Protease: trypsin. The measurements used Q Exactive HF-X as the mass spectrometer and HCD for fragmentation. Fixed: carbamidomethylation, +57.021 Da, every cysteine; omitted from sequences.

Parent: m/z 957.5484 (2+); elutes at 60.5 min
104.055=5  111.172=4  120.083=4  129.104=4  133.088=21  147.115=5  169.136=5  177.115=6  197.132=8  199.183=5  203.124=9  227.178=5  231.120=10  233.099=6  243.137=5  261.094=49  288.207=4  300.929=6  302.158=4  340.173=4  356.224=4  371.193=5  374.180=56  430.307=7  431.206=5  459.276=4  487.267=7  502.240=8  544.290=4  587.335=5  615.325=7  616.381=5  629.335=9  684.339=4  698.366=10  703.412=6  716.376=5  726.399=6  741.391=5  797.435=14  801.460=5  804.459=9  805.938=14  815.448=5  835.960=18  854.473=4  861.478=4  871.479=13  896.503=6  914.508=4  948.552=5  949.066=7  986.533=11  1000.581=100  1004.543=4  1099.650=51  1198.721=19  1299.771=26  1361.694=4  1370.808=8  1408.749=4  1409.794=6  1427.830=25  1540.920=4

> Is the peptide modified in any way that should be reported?
No, nothing to report.

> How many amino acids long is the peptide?
Residues: 19.

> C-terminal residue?
K, that is, lysine.

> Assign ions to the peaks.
{"147.115": "y1", "430.307": "y4", "616.381": "y6", "703.412": "y7", "804.459": "y8", "1000.581": "y10", "1099.650": "y11", "1198.721": "y12", "1299.771": "y13", "1370.808": "y14", "1427.830": "y15", "1540.920": "y16", "261.094": "b2", "374.180": "b3", "487.267": "b4", "544.290": "b5", "615.325": "b6", "716.376": "b7", "815.448": "b8", "914.508": "b9", "129.104": "y1-H2O", "698.366": "b7-H2O", "797.435": "b8-H2O", "896.503": "b9-H2O", "233.099": "a2", "948.552": "parent-H2O^2+", "169.136": "VP-CO internal", "197.132": "VP internal", "199.183": "LL-CO internal", "227.178": "LL internal", "243.137": "EL internal", "356.224": "ELL internal", "104.055": "imm. M"}

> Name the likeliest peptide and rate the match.
MELLGATVVPVTSGEGLLK (0.99)

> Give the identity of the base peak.
Ion y10 is the peak at m/z 1000.581: the last 10 residues (PVTSGEGLLK), charge 1+.

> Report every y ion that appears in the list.
y1, y4, y6, y7, y8, y10, y11, y12, y13, y14, y15 and y16.